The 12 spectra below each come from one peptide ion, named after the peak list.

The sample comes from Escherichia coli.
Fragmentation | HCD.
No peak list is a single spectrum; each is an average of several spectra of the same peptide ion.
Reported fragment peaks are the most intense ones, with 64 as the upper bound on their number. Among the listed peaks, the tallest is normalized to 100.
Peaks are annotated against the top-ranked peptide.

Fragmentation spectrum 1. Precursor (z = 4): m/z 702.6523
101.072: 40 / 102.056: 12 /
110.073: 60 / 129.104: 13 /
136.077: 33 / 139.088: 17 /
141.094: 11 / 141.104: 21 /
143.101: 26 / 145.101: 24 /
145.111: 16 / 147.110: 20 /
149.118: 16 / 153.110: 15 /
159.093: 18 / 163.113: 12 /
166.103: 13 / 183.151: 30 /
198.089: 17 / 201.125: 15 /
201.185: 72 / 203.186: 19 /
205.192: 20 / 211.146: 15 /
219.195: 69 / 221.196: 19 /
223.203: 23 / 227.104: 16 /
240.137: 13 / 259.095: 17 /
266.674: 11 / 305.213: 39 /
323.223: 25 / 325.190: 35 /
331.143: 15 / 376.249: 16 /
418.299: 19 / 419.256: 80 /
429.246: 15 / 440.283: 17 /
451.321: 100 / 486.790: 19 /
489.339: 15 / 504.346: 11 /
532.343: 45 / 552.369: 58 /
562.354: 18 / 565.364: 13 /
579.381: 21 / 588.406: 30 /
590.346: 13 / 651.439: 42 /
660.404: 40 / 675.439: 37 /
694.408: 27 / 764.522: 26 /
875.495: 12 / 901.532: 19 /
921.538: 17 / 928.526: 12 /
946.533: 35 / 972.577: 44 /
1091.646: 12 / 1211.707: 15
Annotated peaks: y1 +K(itraq8) 451.321, y2 +Q 579.381, y3 +D 694.408, y5 +NL 921.538, y7 +AV 1091.646, b1 +(itraq8)-N 419.256, b2 +L 532.343, b3 +Q 660.404, b5 +QS 875.495, b6 +A 946.533, y2-NH3 562.354, b6-H2O 928.526, a2 504.346, int(PIN) 325.190, immonium Q 101.072, intact tag 305.213
Likeliest peptide: (itraq8)-NLQQSAPINFSLVAVNLDQK(itraq8)
Reliability: 99%
Modifications: an iTRAQ 8-plex tag on the N-terminus and an iTRAQ 8-plex tag on K20 | Species: Escherichia coli

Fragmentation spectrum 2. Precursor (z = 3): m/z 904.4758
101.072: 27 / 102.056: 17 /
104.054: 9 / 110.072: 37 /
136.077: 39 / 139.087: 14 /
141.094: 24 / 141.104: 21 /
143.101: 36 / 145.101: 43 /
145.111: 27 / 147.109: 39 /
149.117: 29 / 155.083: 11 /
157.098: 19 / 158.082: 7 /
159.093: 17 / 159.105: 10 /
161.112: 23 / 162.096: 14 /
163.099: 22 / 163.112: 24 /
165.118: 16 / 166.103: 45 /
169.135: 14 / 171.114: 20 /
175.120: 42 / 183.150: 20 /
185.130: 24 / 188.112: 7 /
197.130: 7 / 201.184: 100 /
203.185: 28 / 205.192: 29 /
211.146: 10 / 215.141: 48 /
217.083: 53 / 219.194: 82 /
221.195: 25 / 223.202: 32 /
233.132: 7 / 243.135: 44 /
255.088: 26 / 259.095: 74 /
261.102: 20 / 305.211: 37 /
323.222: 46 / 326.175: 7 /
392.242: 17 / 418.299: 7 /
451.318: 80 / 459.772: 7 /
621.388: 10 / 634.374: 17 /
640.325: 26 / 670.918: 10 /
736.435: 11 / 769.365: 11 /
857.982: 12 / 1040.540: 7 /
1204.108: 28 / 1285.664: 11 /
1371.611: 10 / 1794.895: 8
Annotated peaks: y1 +R 175.120, y6 640.325, y7 +E 769.365, y12 1371.611, b1 +(itraq8)-S 392.242, b3 +IE 634.374, b5^2 +QR 459.772, b8^2 +PLI 621.388, b9^2 +V 670.918, b10^2 +M 736.435, b12^2 +EN 857.982, immonium Q 101.072, immonium E 102.056, immonium M 104.054, intact tag 305.211
Likeliest peptide: (itraq8)-SIEQRPLIVMENVEEGGFFGR
Reliability: 90%
Modifications: an iTRAQ 8-plex tag on the N-terminus | Species: Escherichia coli

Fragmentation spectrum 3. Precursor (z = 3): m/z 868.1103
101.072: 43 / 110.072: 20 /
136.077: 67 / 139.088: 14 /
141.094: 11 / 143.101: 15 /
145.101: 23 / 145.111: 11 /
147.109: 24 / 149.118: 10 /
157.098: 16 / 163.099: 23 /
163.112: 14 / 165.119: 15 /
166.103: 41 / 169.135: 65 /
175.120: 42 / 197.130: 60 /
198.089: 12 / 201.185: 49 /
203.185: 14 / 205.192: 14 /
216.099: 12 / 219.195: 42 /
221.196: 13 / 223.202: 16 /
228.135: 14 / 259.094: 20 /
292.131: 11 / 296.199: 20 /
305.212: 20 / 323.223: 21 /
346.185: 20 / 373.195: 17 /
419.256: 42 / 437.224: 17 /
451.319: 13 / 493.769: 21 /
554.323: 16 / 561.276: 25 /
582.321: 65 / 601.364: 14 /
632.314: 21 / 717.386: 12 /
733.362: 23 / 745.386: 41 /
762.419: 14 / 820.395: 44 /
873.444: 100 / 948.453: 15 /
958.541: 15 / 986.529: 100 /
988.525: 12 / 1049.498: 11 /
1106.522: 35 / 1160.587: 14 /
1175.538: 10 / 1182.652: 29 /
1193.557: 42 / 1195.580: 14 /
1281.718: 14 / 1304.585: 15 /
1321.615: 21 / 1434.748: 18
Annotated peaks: y1 +R 175.120, y3 +GN 346.185, y5 +SQ 561.276, y6 +A 632.314, y7 +T 733.362, y8 +S 820.395, y9 +Q 948.453, y10 +T 1049.498, y11 +G 1106.522, y12 +S 1193.557, y13 +Q 1321.615, b1 +(itraq8)-N 419.256, b2 +Y 582.321, b3 +Y 745.386, b4 +Q 873.444, b5 +L 986.529, b7 +PV 1182.652, b8 +V 1281.718, y12-H2O 1175.538, y13-NH3 1304.585, a2 554.323, a3 717.386, a5 958.541, int(PV-CO) 169.135, int(PV) 197.130, int(QS-H2O) 198.089, int(QS) 216.099, int(VQ) 228.135, int(YQ) 292.131, int(PVV) 296.199, immonium Q 101.072, immonium Y 136.077, intact tag 305.212
Likeliest peptide: (itraq8)-NYYQLPVVQSGTQSTASQGNR
Reliability: 99%
Modifications: an iTRAQ 8-plex tag on the N-terminus | Species: Escherichia coli

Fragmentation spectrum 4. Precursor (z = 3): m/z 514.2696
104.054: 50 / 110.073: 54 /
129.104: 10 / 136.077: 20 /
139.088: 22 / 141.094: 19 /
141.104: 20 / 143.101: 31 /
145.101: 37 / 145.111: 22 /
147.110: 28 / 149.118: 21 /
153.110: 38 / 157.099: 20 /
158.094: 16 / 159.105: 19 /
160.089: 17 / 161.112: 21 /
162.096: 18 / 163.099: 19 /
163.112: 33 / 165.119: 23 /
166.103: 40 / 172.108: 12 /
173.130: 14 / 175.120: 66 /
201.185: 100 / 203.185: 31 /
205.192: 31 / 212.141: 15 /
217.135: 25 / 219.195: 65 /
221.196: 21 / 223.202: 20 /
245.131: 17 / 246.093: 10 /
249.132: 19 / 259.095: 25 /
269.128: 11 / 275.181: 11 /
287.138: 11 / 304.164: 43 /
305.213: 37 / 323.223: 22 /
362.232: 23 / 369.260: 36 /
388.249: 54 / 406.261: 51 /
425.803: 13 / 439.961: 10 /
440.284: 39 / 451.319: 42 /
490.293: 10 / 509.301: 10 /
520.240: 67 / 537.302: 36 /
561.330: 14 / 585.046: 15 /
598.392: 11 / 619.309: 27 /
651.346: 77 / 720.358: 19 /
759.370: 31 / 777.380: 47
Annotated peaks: y1 +R 175.120, y2 +E 304.164, y4 +SE 520.240, y5 +V 619.309, y6 +T 720.358, y7 +G 777.380, b1 +(itraq8)-T 406.261, b2 +M 537.302, b3 +N 651.346, y1-NH3 158.094, y2-NH3 287.138, y7-H2O 759.370, immonium M 104.054, intact tag 305.213
Likeliest peptide: (itraq8)-TMNLGTVSEER
Reliability: 99%
Modifications: an iTRAQ 8-plex tag on the N-terminus | Species: Escherichia coli

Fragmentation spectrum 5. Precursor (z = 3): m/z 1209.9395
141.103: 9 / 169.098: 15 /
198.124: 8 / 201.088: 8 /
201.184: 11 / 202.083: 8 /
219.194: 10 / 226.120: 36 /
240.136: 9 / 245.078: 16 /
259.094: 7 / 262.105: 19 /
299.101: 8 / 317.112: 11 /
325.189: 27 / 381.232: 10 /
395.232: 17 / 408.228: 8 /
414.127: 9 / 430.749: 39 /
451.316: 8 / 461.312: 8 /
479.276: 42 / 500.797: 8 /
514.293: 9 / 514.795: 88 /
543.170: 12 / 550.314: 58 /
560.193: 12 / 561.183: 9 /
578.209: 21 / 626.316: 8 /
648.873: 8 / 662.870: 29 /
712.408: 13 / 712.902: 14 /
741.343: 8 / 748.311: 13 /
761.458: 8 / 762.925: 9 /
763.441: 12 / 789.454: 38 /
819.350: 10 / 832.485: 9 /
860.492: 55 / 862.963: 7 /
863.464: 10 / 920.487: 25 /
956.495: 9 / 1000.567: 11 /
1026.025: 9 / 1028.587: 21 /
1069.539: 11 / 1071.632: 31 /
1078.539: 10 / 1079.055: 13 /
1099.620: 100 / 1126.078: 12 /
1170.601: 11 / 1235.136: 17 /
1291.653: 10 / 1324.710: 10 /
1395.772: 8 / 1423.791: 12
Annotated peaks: y2 +NE 262.105, y6 578.209, y8 +GL 748.311, y9 +A 819.350, b1 +(itraq8)-R 461.312, b5 789.454, b5^2 395.232, b6 +A 860.492, b6^2 430.749, b7^2 +P 479.276, b8 +A 1028.587, b8^2 514.795, b9 +A 1099.620, b9^2 550.314, b11 +PQ 1324.710, b11^2 662.870, b12 +V 1423.791, b12^2 712.408, b13^2 +T 762.925, b15^2 +AE 862.963, b16^2 +D 920.487, b20^2 1078.539, b22^2 +LA 1170.601, b23^2 +E 1235.136, b24^2 +L 1291.653, y2-NH3 245.078, y6-H2O 560.193, y6-NH3 561.183, b19-H2O^2 1026.025, b20-H2O^2 1069.539, b21-H2O^2 1126.078, a5 761.458, a6 832.485, a9 1071.632, int(AP-CO) 141.103, int(AP) 169.098, int(PQ-CO) 198.124, int(EA) 201.088, int(GGS) 202.083, int(PQ) 226.120, int(APA) 240.136, int(SDN-H2O) 299.101, int(SDN) 317.112, int(PQV) 325.189, int(PQVTAE) 626.316, b12^2 isotope 712.902, b15^2 isotope 863.464, b20^2 isotope 1079.055
Likeliest peptide: (itraq8)-RAAGEAPAAPQVTAEDASASLAELLNAGLGGSDNE
Reliability: 99%
Modifications: an iTRAQ 8-plex tag on the N-terminus | Species: Escherichia coli

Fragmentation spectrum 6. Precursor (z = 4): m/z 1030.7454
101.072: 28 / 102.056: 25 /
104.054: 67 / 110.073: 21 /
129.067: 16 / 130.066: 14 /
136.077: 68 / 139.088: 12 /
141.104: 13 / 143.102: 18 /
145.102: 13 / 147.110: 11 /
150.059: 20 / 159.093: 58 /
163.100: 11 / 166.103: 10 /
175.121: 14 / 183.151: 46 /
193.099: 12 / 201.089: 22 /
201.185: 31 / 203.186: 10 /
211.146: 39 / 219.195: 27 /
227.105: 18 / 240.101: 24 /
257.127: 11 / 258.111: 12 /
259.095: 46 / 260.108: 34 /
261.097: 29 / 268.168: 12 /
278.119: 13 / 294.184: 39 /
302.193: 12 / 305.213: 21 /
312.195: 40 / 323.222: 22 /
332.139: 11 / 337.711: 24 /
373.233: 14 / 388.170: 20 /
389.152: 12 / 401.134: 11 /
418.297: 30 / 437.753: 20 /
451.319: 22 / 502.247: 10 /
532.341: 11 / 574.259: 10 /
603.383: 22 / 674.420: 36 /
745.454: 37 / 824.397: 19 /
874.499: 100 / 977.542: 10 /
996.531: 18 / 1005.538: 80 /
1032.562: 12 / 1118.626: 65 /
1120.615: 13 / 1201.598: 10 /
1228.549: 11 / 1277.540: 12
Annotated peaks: y1 +M 150.059, y2 +Q 278.119, y11 1277.540, b1 +(itraq8)-L 418.297, b2 +N 532.341, b3 +A 603.383, b4 +A 674.420, b5 +A 745.454, b6 +E 874.499, b7 +M 1005.538, b8 +I 1118.626, y2-H2O 260.108, y3-H2O 388.170, y3-NH3 389.152, a7 977.542, int(IP-CO) 183.151, int(AE) 201.089, int(IP) 211.146, int(PE) 227.105, int(EQ-H2O) 240.101, int(QQ) 257.127, int(EQ) 258.111, int(PIT-H2O) 294.184, int(PIT) 312.195, int(PEFAE) 574.259, immonium Q 101.072, immonium E 102.056, immonium M 104.054, immonium H 110.073, immonium Y 136.077, immonium W 159.093, intact tag 305.213
Likeliest peptide: (itraq8)-LNAAAEMIPITWPEFAELHPFC(cam)PPEQAEGYQQM
Reliability: 90%
Modifications: an iTRAQ 8-plex tag on the N-terminus and carbamidomethylation on C22 | Species: Escherichia coli

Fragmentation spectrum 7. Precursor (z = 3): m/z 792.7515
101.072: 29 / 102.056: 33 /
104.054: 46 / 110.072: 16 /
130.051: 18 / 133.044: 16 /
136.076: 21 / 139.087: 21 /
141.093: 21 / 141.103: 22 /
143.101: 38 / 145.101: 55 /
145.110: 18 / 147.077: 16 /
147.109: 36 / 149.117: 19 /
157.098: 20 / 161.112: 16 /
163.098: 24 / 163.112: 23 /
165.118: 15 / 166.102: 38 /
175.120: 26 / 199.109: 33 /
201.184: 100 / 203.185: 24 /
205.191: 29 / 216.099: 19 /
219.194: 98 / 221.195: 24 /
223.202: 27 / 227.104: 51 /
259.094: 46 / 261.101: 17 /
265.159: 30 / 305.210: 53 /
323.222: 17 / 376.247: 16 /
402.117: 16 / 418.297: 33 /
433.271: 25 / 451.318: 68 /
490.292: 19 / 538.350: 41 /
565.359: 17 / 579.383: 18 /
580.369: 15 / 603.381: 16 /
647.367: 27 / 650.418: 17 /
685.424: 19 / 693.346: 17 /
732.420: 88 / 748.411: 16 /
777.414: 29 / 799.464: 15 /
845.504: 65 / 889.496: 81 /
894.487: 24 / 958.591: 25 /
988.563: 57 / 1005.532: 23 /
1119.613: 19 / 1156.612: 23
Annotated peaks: y1 +K(itraq8) 451.318, y2 +S 538.350, y3 +F 685.424, y4 +N 799.464, y7 +PEM 1156.612, b1 +(itraq8)-L 418.297, b3 +ND 647.367, b5 +EI 889.496, b6 +V 988.563, b7 +M 1119.613, immonium E 102.056, immonium M 104.054, intact tag 305.210
Likeliest peptide: (itraq8)-LNDEIVMTPEMNFSK(itraq8)
Reliability: 99%
Modifications: an iTRAQ 8-plex tag on the N-terminus and an iTRAQ 8-plex tag on K15 | Species: Escherichia coli

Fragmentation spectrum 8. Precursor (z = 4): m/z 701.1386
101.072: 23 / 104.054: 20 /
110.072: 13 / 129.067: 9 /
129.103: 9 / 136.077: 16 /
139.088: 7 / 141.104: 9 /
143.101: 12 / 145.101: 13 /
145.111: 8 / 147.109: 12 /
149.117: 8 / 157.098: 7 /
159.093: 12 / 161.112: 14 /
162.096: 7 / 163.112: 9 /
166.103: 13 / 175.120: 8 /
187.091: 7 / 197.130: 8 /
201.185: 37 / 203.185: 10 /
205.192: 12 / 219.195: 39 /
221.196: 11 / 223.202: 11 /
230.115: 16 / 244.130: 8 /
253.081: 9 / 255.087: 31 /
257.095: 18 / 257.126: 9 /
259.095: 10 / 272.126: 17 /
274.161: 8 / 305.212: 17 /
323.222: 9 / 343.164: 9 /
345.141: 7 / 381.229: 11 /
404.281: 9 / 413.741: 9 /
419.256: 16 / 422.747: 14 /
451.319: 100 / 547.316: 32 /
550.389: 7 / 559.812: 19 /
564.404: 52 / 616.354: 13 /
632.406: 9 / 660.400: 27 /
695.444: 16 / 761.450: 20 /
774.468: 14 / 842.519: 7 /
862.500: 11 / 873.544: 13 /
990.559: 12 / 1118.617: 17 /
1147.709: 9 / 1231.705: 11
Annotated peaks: y1 +K(itraq8) 451.319, y2 +L 564.404, y3 +M 695.444, y4 +F 842.519, b1 +(itraq8)-N 419.256, b2 +Q 547.316, b3 +L 660.400, b4 +T 761.450, b5 +T 862.500, b6 +Q 990.559, b7 +Q 1118.617, b8 +L 1231.705, a3 632.406, int(AGT) 230.115, int(N(deam)GV) 272.126, int(N(deam)GVA) 343.164, int(AGTD) 345.141, immonium Q 101.072, immonium M 104.054, intact tag 305.212
Likeliest peptide: (itraq8)-NQLTTQQLIN(deam)GVAGTDFMLK(itraq8)
Reliability: 99%
Modifications: an iTRAQ 8-plex tag on the N-terminus, deamidation on N10 and an iTRAQ 8-plex tag on K20 | Species: Escherichia coli

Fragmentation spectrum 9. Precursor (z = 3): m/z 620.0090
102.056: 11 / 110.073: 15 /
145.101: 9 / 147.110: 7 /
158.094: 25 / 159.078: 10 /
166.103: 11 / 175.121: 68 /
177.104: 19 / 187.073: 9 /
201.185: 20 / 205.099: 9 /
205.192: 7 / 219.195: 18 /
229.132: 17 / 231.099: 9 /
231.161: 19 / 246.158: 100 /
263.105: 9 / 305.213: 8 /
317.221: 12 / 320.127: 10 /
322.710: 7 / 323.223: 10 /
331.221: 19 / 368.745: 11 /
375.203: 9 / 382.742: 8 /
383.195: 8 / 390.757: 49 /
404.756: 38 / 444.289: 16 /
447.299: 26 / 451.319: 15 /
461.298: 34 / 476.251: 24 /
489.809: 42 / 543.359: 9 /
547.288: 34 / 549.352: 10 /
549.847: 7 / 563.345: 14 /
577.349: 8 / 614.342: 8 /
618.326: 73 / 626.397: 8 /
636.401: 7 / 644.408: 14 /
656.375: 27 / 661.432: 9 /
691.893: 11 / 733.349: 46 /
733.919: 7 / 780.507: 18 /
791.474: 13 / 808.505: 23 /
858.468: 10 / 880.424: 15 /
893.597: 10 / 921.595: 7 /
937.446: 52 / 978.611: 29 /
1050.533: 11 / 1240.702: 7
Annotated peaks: y1 +R 175.121, y2 +A 246.158, y3 +E 375.203, y4 +T 476.251, y5 +A 547.288, y6 +A 618.326, y7 +D 733.349, y8 +F 880.424, y9 +G 937.446, y10 +L 1050.533, b1^2 +(itraq8)-R 231.161, b3 +VT 661.432, b3^2 331.221, b4 +F 808.505, b4^2 404.756, b5 +L 921.595, b5^2 461.298, b6 +G 978.611, b6^2 489.809, b7^2 +F 563.345, b8 +D 1240.702, b9^2 +A 656.375, b10^2 +A 691.893, y1-NH3 158.094, y2-NH3 229.132, b2-NH3 543.359, b3-NH3 644.408, b3-NH3^2 322.710, b4-NH3 791.474, a4 780.507, a5 893.597, prec-NH3^3 614.342, int(DA-CO) 159.078, int(GF-CO) 177.104, int(DA) 187.073, int(GF) 205.099, int(TE) 231.099, int(FD) 263.105, int(GFD) 320.127, immonium E 102.056, intact tag 305.213
Likeliest peptide: (itraq8)-RVTFLGFDAATEAR
Reliability: 99%
Modifications: an iTRAQ 8-plex tag on the N-terminus | Species: Escherichia coli

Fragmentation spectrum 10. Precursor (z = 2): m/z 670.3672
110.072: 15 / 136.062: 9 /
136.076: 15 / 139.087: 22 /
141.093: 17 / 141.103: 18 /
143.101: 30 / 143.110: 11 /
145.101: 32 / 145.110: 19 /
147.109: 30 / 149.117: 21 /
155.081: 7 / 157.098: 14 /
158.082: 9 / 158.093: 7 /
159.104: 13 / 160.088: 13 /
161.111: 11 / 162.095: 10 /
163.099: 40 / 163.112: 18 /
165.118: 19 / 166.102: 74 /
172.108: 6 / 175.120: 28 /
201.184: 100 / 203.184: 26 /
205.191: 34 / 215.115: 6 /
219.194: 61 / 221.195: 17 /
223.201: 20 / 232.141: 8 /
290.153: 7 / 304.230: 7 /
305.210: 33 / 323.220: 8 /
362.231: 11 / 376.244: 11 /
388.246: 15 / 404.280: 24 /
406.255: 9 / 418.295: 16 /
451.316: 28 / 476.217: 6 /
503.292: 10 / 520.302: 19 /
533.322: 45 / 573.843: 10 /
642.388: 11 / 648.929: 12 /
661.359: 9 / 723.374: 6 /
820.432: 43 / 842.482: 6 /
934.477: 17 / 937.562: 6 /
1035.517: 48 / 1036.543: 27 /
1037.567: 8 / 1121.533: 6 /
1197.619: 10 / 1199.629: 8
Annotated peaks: y1 +R 175.120, y2 +G 232.141, y5 +SAI 503.292, y7 +GY 723.374, y8 +P 820.432, y9 +N 934.477, b1 +(itraq8)-T 406.255, b2 +N 520.302, y1-NH3 158.093, y2-NH3 215.115, prec-H2O^2 661.359, immonium Y 136.076, intact tag 305.210
Likeliest peptide: (itraq8)-TNPGYSAIGR
Reliability: 90%
Modifications: an iTRAQ 8-plex tag on the N-terminus | Species: Escherichia coli

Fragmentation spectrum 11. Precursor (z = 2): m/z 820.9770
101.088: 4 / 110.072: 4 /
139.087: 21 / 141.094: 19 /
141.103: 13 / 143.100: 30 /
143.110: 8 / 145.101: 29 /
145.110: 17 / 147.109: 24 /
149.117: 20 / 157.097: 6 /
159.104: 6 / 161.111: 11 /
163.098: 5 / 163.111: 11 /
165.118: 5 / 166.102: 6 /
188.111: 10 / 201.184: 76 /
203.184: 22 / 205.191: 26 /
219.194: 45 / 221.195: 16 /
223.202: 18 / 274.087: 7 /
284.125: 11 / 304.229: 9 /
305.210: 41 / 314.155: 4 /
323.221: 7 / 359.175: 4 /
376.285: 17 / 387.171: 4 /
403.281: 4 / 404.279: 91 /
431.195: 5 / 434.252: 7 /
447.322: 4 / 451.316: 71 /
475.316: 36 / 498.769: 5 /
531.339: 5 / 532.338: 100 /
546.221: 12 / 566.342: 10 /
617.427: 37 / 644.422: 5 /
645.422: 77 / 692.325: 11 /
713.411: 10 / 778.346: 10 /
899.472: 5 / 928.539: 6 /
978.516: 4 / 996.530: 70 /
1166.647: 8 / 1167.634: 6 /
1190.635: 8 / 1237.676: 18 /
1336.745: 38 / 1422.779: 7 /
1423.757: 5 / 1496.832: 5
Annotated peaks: y1 +K(itraq8) 451.316, y2 +D 566.342, y3 +F 713.411, y5 +GE 899.472, y6 +P 996.530, y6^2 498.769, y8 +GI 1166.647, y9 +A 1237.676, b1 +(itraq8)-V 404.279, b2 +A 475.316, b3 +G 532.338, b4 +I 645.422, b7 +PGE 928.539, b9 +FD 1190.635, y6-H2O 978.516, a1 376.285, a2 447.322, a4 617.427, int(PGE) 284.125, int(PGEF) 431.195, int(PGEFD) 546.221, intact tag 305.210, y8 isotope 1167.634
Likeliest peptide: (itraq8)-VAGIPGEFDK(itraq8)
Reliability: 99%
Modifications: an iTRAQ 8-plex tag on the N-terminus and an iTRAQ 8-plex tag on K10 | Species: Escherichia coli

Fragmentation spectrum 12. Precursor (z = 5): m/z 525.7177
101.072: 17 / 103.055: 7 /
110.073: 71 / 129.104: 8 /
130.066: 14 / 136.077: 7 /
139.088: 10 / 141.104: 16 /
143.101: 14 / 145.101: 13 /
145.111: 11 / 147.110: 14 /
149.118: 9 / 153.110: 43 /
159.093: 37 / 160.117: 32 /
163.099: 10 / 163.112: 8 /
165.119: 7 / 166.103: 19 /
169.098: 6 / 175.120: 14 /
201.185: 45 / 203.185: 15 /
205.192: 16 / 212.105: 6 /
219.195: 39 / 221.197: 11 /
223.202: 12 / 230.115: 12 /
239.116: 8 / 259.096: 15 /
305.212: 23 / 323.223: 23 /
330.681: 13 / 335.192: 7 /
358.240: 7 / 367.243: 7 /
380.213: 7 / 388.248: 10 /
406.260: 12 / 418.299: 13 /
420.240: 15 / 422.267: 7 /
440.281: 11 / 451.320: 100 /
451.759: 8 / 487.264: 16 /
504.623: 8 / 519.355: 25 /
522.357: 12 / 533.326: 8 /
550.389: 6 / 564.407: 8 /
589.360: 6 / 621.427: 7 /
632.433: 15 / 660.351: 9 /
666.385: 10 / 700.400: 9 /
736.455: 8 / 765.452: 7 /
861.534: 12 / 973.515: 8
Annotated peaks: y1 +K(itraq8) 451.320, y2 +A 522.357, y3 +V 621.427, y4 +D 736.455, y11^2 700.400, b1 +(itraq8)-T 406.260, b2 +L 519.355, b3 +L 632.433, b5 +TQ 861.534, immonium Q 101.072, immonium H 110.073, intact tag 305.212
Likeliest peptide: (itraq8)-TLLTQVAPPGVTAHVVDVAK(itraq8)
Reliability: 90%
Modifications: an iTRAQ 8-plex tag on the N-terminus and an iTRAQ 8-plex tag on K20 | Species: Escherichia coli